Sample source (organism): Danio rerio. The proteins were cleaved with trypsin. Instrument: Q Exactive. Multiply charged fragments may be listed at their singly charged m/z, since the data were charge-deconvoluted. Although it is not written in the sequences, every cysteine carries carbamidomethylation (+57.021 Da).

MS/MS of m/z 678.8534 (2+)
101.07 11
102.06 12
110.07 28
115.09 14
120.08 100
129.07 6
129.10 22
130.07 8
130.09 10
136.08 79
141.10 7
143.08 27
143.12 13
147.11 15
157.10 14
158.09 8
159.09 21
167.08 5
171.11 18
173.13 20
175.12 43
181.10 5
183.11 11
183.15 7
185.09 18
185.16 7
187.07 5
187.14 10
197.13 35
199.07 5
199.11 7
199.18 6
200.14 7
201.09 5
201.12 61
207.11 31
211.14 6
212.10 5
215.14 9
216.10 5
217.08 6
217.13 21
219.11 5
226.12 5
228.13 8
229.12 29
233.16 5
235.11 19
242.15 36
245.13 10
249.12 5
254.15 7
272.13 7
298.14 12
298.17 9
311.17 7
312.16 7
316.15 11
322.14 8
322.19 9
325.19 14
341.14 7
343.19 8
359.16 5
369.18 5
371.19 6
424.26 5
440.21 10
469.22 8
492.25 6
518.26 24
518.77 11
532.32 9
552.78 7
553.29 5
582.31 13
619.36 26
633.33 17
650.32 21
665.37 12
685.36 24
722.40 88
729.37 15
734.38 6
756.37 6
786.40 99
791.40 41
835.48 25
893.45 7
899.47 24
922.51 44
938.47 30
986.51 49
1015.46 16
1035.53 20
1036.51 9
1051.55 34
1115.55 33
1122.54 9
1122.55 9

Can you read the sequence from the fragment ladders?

At charge 2+, a precursor m/z of 678.8534 gives a neutral mass of 1355.692 Da.

Stepping through the y ions from the C-terminus, beginning from water plus a proton (19.018):
y1 175.12: +156.10 = R
y2 322.19: +147.07 = F
y3 469.22: +147.03 = M(+15.99)
y4 582.31: +113.09 = L/I
y5 729.37: +147.06 = F
y6 786.40: +57.03 = G
y7 899.47: +113.07 = L/I
y8 986.51: +87.04 = S
y9 1115.55: +129.04 = E
MH+ - last y ion: 241.15 = a mass that would fit L/I + Q

b ions in order from the N-terminus, measured from a proton (1.007):
b2 143.08: +142.07 = possibly A + A
b3 242.15: +99.07 = V
b4 371.19: +129.04 = E
b ion 1035.53: +664.34 = residues not identified by this step
Between the last b ion and the whole peptide (MH+ - H2O): 303.16 = a mass that would fit F + R

From these steps alone: <142.07>VESLGFLM(ox)FR. Any L could be I.

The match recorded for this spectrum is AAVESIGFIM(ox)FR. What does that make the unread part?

142.07 = AA (calculated 142.074)
Peptide mass: 1355.691 Da (calculated).

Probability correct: 99%
Annotated peaks: 102.06 = imm. E; 115.09 = a2; 120.08 = imm. F; 143.08 = b2; 158.09 = y1-NH3; 175.12 = y1; 242.15 = b3; 298.14 = int VES-H2O; 316.15 = int VES; 322.19 = y2; 371.19 = b4; 440.21 = b5-H2O; 469.22 = y3; 553.29 = b6-H2O; 582.31 = y4; 665.37 = y5-CH4SO; 722.40 = y6-CH4SO; 729.37 = y5; 786.40 = y6; 835.48 = y7-CH4SO; 899.47 = y7; 922.51 = y8-CH4SO; 986.51 = y8; 1035.53 = b10; 1051.55 = y9-CH4SO; 1115.55 = y9